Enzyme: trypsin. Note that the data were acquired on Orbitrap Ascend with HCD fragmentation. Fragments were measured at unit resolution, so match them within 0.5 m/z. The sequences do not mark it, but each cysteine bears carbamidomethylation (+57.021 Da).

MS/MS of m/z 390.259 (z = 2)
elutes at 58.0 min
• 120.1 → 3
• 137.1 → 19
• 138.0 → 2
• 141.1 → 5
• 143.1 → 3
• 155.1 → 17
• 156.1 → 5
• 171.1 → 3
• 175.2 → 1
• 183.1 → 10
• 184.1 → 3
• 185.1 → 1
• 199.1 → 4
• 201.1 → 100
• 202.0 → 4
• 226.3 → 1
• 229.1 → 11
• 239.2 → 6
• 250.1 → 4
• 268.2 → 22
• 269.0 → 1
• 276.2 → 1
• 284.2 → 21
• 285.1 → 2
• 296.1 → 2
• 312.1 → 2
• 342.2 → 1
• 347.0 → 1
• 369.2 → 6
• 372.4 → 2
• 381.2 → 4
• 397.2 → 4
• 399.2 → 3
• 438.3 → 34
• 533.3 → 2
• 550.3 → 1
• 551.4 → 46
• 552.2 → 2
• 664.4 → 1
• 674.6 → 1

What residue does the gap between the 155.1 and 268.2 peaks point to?
A difference of 113.1 is observed; it matches leucine or isoleucine (L/I), residue mass 113.1.

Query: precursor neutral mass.
A neutral mass of 778.503 Da follows from (m/z − 1.00728) × 2.

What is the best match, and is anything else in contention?
DLLGIIK[Label:13C(6)15N(2)] (confidence 0.98)

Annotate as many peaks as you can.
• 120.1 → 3 ?
• 137.1 → 19 y1-H2O
• 138.0 → 2 ?
• 141.1 → 5 ?
• 143.1 → 3 ?
• 155.1 → 17 y1
• 156.1 → 5 ?
• 171.1 → 3 ?
• 175.2 → 1 ?
• 183.1 → 10 ?
• 184.1 → 3 ?
• 185.1 → 1 ?
• 199.1 → 4 ?
• 201.1 → 100 a2
• 202.0 → 4 ?
• 226.3 → 1 ?
• 229.1 → 11 b2
• 239.2 → 6 ?
• 250.1 → 4 y2-H2O
• 268.2 → 22 y2
• 269.0 → 1 ?
• 276.2 → 1 ?
• 284.2 → 21 ?
• 285.1 → 2 ?
• 296.1 → 2 ?
• 312.1 → 2 ?
• 342.2 → 1 ?
• 347.0 → 1 ?
• 369.2 → 6 ?
• 372.4 → 2 ?
• 381.2 → 4 ?
• 397.2 → 4 ?
• 399.2 → 3 b4
• 438.3 → 34 y4
• 533.3 → 2 ?
• 550.3 → 1 ?
• 551.4 → 46 y5
• 552.2 → 2 y5 isotope
• 664.4 → 1 ?
• 674.6 → 1 ?

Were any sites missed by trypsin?
No.

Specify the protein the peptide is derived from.
Small ribosomal subunit protein mS31 (MRPS31, Q92665), residues 98 to 104; the same sequence is also encoded elsewhere (other genes: 1).